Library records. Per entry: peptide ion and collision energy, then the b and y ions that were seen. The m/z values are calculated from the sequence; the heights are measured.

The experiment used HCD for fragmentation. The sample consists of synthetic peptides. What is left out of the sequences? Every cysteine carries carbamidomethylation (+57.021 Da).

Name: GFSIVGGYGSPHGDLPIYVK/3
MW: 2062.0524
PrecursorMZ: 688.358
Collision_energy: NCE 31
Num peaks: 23
147.113 243 y1
205.097 279 b2
246.181 179 y2
292.129 420 b3
405.213 106 b4
409.245 172 y3
521.290 84 y9 2+
561.303 69 b6
569.816 174 y10 2+
613.332 72 y11 2+
619.381 122 y5
641.843 116 y12 2+
723.375 135 y13 2+
732.465 100 y6
751.886 174 y14 2+
780.396 999 y15 2+
781.388 339 b8
829.930 693 y16 2+
886.473 112 y17 2+
904.514 140 y8
929.989 111 y18 2+
1138.625 210 y10
1282.679 48 y12

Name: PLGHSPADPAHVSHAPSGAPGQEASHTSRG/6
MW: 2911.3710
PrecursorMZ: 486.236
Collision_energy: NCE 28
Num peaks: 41
211.144 64 b2
246.632 65 b5 2+
279.143 58 y5 2+
319.172 51 y3
322.659 59 y6 2+
330.677 66 b7 2+
358.178 101 y7 2+
376.179 581 y11 3+
388.190 253 b8 2+
405.224 103 b4
420.220 226 y4
422.699 51 y8 2+
436.717 39 b9 2+
468.565 185 b14 3+
480.227 258 y15 3+
492.244 304 b15 3+
492.257 304 b5
515.239 300 y10 2+
540.765 49 b11 2+
553.606 36 b17 3+
557.279 172 y5
563.765 999 y11 2+
572.613 100 b18 3+
590.299 72 b12 2+
596.292 124 b19 3+
599.284 75 y12 2+
627.795 86 y13 2+
633.815 91 b13 2+
644.311 178 y6
660.346 123 b7
671.311 127 y14 2+
702.344 121 b14 2+
715.348 148 y7
719.837 96 y15 2+
737.863 192 b15 2+
751.685 36 y23 3+
775.364 177 y24 3+
775.373 177 b8
844.391 109 y8
1029.471 74 y10
1126.524 48 y11

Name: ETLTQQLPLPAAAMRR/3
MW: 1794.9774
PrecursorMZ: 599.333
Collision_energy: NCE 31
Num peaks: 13
175.119 115 y1
231.098 105 b2
344.182 17 b3
386.716 180 y7 2+
491.784 894 y9 2+
548.326 626 y10 2+
604.335 119 y5
612.356 727 y11 2+
676.385 624 y12 2+
726.909 999 y13 2+
772.425 121 y7
783.451 311 y14 2+
982.561 99 y9

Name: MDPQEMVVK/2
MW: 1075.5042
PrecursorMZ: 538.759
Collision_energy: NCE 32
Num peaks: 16
147.113 82 y1
246.181 40 y2
247.075 140 b2
344.127 1 b3
345.250 17 y3
367.199 4 y6 2+
415.726 999 y7 2+
472.186 2 b4
473.239 38 y8 2+
476.290 32 y4
601.229 12 b5
605.333 90 y5
732.269 2 b6
733.391 87 y6
830.444 298 y7
945.471 49 y8

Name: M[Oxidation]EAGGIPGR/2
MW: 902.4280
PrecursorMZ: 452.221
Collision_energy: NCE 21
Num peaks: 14
175.119 8 y1
232.140 33 y2
277.085 687 b2
314.182 20 y7 2+
329.193 698 y3
348.122 468 b3
405.144 72 b4
442.277 56 y4
462.165 55 b5
499.299 183 y5
556.320 982 y6
575.249 227 b6
627.357 999 y7
756.400 104 y8

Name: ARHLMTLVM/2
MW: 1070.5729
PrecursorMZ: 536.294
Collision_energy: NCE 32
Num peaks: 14
150.058 392 y1
228.146 27 b2
239.648 16 b4 2+
249.127 324 y2
305.168 138 b5 2+
355.692 659 b6 2+
365.204 58 b3
412.234 308 b7 2+
461.768 66 b8 2+
478.288 133 b4
609.329 244 b5
710.377 656 b6
823.461 999 b7
922.529 189 b8

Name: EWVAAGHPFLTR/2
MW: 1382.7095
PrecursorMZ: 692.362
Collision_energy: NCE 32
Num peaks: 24
175.119 92 y1
276.167 54 y2
316.129 561 b2
385.719 43 y6 2+
389.251 39 y3
414.230 41 y7 2+
415.198 159 b3
449.748 114 y8 2+
485.267 242 y9 2+
486.235 55 b4
534.801 232 y10 2+
536.319 37 y4
557.272 22 b5
614.293 33 b6
627.841 62 y11 2+
633.372 798 y5
751.352 56 b7
770.431 194 y6
827.452 623 y7
898.489 586 y8
969.526 999 y9
995.473 10 b9
1068.595 461 y10
1108.557 10 b10

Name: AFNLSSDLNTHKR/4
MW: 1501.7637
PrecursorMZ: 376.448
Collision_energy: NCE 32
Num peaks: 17
175.119 999 y1
219.113 496 b2
220.640 59 y3 2+
271.164 112 y4 2+
303.214 244 y2
328.185 228 y5 2+
333.156 659 b3
384.727 386 y6 2+
440.273 384 y3
442.241 220 y7 2+
446.240 66 b4
485.757 331 y8 2+
529.273 85 y9 2+
541.320 556 y4
655.363 669 y5
768.448 173 y6
883.474 93 y7

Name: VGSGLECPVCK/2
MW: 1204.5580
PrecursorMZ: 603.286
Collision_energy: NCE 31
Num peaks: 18
147.113 569 y1
157.097 464 b2
244.129 205 b3
301.151 87 b4
307.143 581 y2
406.212 67 y3
414.235 93 b5
453.215 91 y7 2+
481.725 52 y8 2+
503.265 999 y4
543.277 68 b6
663.295 732 y5
792.338 979 y6
800.361 44 b8
905.422 256 y7
962.443 567 y8
1049.475 353 y9
1106.497 502 y10

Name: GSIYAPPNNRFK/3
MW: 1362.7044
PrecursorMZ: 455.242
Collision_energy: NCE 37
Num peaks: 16
145.061 58 b2
147.113 38 y1
258.145 24 b3
282.666 7 y4 2+
294.181 17 y2
339.688 18 y5 2+
388.214 474 y6 2+
436.741 927 y7 2+
450.282 18 y3
472.259 36 y8 2+
564.325 53 y4
678.368 180 y5
775.421 999 y6
872.474 283 y7
943.511 41 y8
1106.574 7 y9

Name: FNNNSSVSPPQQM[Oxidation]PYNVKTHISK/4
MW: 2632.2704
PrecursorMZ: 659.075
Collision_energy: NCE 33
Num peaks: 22
147.113 137 y1
234.145 225 y2
262.119 103 b2
347.229 102 y3
484.288 64 y4
490.204 82 b4
562.959 151 y14 3+
577.237 75 b5
585.336 167 y5
593.833 143 y10 2+
595.310 999 y15 3+
624.321 45 y16 3+
664.269 100 b6
667.350 77 y11 2+
713.430 113 y6
731.380 97 y12 2+
763.337 60 b7
795.409 96 y13 2+
843.935 627 y14 2+
892.462 410 y15 2+
926.542 102 y8
1186.658 184 y10